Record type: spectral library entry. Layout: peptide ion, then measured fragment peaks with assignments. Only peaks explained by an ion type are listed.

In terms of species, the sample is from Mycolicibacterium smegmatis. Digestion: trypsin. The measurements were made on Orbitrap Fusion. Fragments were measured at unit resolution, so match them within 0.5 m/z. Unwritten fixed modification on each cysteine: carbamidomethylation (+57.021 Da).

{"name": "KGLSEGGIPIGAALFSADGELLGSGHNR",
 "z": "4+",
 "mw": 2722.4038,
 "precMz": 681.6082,
 "mz_array": [175.10, 289.27, 420.39, 483.18, 505.49, 540.78, 570.16, 613.32, 627.35, 628.28, 629.31, 714.41, 730.56, 740.44, 742.38, 743.37, 787.14, 853.50, 1009.45, 1039.50, 1151.65, 1154.48, 1312.65],
 "intensity_array": [130, 202, 204, 161, 265, 146, 140, 136, 524, 174, 187, 153, 212, 403, 1000, 210, 190, 256, 193, 195, 129, 139, 127],
 "assignment": ["y1", "y2", "b9++", "y4", "b11++", "b12++", "y5", "y12++", "y6", "y6 iso1", "b7", "a8", "y14++", "y7", "b8", "b8 iso1", "y15++", "y8", "b11", "y10", "b13", "y11", "y13"]}
Assignment confidence: 0.99

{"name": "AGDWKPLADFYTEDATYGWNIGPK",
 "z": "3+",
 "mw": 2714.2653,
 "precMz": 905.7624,
 "mz_array": [129.18, 136.12, 147.09, 159.15, 244.20, 283.18, 301.19, 397.29, 414.27, 430.20, 683.28, 714.32, 768.55, 771.46, 772.61, 839.51, 934.51, 935.47, 954.57, 955.64, 1101.59],
 "intensity_array": [690, 944, 163, 488, 726, 299, 757, 213, 362, 314, 165, 171, 183, 1000, 378, 164, 525, 197, 443, 217, 196],
 "assignment": ["b2 or y1-H2O", "imm. Y", "y1", "imm. W", "y2", "y3-H2O", "y3", "y4-NH3", "y4", "b4", "b12++", "y6", "b7", "y7", "y7 iso1", "b8", "y8", "y8 iso1", "b9", "b9 iso1", "b10"]}
Assignment confidence: 0.99

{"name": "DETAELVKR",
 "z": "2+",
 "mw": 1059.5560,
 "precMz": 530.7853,
 "mz_array": [175.10, 217.16, 245.05, 303.21, 328.16, 346.10, 358.29, 402.35, 408.70, 417.10, 515.43, 516.40, 521.79, 626.47, 644.43, 645.39, 659.31, 697.46, 698.37, 715.45, 716.47, 816.50, 817.53],
 "intensity_array": [439, 910, 717, 182, 342, 142, 159, 467, 433, 76, 618, 132, 230, 69, 1000, 166, 44, 41, 50, 970, 242, 967, 199],
 "assignment": ["y1", "a2", "b2", "y2", "b3-H2O", "b3", "y6++", "y3", "y7++", "b4", "y4", "y4 iso1", "parent-H2O++", "y5-H2O", "y5", "y5 iso1", "b6", "y6-H2O", "y6-NH3", "y6", "y6 iso1", "y7", "y7 iso1"]}
Assignment confidence: 0.99

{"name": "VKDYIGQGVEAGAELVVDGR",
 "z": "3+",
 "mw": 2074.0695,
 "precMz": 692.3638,
 "mz_array": [136.00, 157.18, 175.14, 215.13, 228.12, 232.19, 325.21, 329.16, 347.27, 446.19, 447.22, 545.33, 546.19, 591.30, 619.25, 658.37, 676.40, 769.42, 787.44, 788.43, 804.56, 858.44, 861.46, 915.51, 916.57, 986.54, 1115.62, 1217.67],
 "intensity_array": [134, 109, 74, 88, 99, 1000, 91, 81, 230, 489, 112, 649, 146, 60, 103, 490, 73, 64, 309, 172, 92, 183, 61, 388, 213, 129, 166, 75],
 "assignment": ["imm. Y", "y1-H2O", "y1", "y2-NH3", "b2", "y2", "b3-H2O", "y3-H2O", "y3", "y4", "y4 iso1", "y5", "y5 iso1", "a5", "b5", "y6", "b6", "y7-H2O", "y7", "y7 iso1", "b7", "y8", "b8", "y9", "y9 iso1", "y10", "y11", "b12"]}
Assignment confidence: 0.99